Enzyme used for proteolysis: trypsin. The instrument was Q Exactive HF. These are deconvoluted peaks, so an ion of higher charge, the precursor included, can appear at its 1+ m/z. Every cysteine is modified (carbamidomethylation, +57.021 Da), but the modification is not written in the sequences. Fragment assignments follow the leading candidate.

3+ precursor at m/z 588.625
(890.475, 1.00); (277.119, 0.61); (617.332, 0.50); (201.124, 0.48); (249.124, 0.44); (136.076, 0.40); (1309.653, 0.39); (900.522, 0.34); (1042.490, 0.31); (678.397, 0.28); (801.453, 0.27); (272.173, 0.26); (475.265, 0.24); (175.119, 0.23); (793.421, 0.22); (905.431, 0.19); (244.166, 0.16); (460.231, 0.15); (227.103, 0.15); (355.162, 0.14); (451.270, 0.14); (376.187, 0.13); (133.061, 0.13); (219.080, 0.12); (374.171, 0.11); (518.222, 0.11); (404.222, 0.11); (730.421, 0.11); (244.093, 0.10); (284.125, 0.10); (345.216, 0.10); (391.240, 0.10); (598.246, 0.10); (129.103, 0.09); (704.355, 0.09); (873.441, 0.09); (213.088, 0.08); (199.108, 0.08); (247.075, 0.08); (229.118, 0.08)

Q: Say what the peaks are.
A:
175.119 y_1
451.270 y_3
678.397 y_5
793.421 y_6
890.475 y_7
244.093 b_2
598.246 b_6
873.441 y_7-NH3
284.125 PEG internal
355.162 QPE internal
518.222 PEGAY internal
136.076 imm. Y

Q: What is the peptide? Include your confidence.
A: DQPEGAYLPDNILYR, probability 0.99